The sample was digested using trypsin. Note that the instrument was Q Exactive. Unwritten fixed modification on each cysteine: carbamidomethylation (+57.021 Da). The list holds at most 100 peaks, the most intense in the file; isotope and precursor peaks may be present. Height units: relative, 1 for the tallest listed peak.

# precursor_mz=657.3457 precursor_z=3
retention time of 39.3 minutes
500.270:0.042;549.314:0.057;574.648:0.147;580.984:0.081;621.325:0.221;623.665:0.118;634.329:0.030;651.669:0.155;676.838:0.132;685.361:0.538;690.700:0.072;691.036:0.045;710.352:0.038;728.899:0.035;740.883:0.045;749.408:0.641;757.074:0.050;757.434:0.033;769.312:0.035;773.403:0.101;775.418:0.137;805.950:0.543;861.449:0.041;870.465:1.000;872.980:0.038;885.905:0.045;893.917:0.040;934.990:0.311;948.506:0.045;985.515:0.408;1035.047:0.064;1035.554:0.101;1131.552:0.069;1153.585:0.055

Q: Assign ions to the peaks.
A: y4+ 549.314, y6+ +PE 775.418, y9++ +YFR 621.325, y10++ +Q 685.361, y11++ +K 749.408, y12++ +L 805.950, y13++ +E 870.465, y14++ +E 934.990, y14+++ 623.665, y10-NH3++ 676.838, y11-NH3++ 740.883, y13-H2O++ 861.449, precursor-NH3+++ 651.669, precursor++ 985.515

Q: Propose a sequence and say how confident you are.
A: TEELKQYFRPEFLNR - secure, 99%